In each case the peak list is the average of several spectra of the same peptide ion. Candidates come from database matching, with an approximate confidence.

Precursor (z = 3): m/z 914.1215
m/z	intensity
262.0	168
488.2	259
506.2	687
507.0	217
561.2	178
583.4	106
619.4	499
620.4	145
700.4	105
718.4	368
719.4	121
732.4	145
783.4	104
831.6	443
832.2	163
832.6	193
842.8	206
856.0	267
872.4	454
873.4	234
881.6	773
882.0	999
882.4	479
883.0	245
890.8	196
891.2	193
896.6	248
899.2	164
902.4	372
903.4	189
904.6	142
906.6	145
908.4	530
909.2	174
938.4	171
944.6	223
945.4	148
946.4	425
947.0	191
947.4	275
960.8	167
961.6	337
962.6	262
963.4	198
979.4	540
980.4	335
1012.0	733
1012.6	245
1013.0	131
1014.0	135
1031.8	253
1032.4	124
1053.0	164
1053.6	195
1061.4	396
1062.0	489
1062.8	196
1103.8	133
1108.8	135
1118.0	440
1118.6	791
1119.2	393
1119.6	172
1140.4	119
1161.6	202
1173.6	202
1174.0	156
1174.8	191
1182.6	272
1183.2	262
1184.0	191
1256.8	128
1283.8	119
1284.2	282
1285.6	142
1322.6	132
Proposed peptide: VVTMDTNFAPVDQQYSIIVLEDSR
Confidence in the match: firm, 99%
Modifications: none
Molecular formula: C120H190N30O41S
Theoretical neutral mass: 2739.3425 Da
Intensity explained: 37%
Bonds covered: 10 of 23
Order taken from the database: V1-A9, P10-V11, D12-Q13, Q14-S16, D22-S23
Annotation: 881.6 is y15++; 1012.0 is b18++; 506.2 is y4+; 979.4 is b9+; 619.4 is y5+; 1062.0 is b19++; 831.6 is y7+; 1118.0 is b20++; 946.4 is b17-H2O++; 718.4 is y6+; 980.4 is b9+ isotope; 1182.6 is b21++; 488.2 is y4-H2O+; 944.6 is y8+; 1173.6 is b21-H2O++; 899.2 is b16++; 945.4 is y8+ isotope; 620.4 is y5+ isotope; 1322.6 is y11+; 719.4 is y6+ isotope; 1283.8 is b23++; 700.4 is y6-H2O+; 783.4 is y13++

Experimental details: The sample is from Danio rerio. Fragmentation was done with CID. Fragment masses are of low resolution, good to about 0.5 m/z.